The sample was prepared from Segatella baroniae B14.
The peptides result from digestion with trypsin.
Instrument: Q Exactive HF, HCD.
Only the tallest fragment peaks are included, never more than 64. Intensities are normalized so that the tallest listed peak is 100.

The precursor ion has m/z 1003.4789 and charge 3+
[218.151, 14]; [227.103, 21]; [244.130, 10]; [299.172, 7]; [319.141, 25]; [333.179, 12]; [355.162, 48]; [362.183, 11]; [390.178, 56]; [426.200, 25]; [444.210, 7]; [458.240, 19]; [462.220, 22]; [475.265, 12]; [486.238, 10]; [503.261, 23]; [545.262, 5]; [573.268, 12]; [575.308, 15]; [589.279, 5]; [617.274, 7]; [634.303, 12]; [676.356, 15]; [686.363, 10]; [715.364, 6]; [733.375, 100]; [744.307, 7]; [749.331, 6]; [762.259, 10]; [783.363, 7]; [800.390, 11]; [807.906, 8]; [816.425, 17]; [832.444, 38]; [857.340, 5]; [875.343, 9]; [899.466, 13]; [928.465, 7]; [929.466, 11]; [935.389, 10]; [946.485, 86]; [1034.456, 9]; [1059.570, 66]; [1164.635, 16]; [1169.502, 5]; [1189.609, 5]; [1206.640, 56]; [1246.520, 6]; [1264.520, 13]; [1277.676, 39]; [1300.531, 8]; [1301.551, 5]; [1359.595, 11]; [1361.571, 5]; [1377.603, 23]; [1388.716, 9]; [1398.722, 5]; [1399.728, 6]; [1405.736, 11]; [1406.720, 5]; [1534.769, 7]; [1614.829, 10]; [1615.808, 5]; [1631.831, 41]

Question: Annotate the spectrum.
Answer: 218.151 [y2 +AK] | 333.179 [y3 +D] | 462.220 [y4 +E] | 575.308 [y5 +I] | 676.356 [y6 +T] | 733.375 [y7 +G] | 832.444 [y8 +V] | 946.485 [y9 +N] | 1059.570 [y10 +L] | 1206.640 [y11 +F] | 1277.676 [y12 +A] | 1405.736 [y13 +Q] | 1534.769 [y14 +E] | 1631.831 [y15 +P] | 816.425 [y15++] | 319.141 [b3 +GFN] | 390.178 [b4 +A] | 503.261 [b5 +I] | 634.303 [b6 +M] | 749.331 [b7 +D] | 935.389 [b9 +GE] | 1034.456 [b10 +V] | 1264.520 [b12 +DD] | 1377.603 [b13 +L] | 444.210 [y4-H2O] | 715.364 [y7-H2O] | 929.466 [y9-NH3] | 1189.609 [y11-NH3] | 1388.716 [y13-NH3] | 807.906 [y15-NH3++] | 486.238 [b5-NH3] | 617.274 [b6-NH3] | 1359.595 [b13-H2O] | 362.183 [a4] | 475.265 [a5] | 227.103 [int PE] | 299.172 [int NAI] | 355.162 [int PEQ] | 426.200 [int PEQA] | 573.268 [int PEQAF]

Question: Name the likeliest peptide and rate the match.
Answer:
* GFNAIMDGEVDDLPEQAFLNVGTIEDAK, almost certain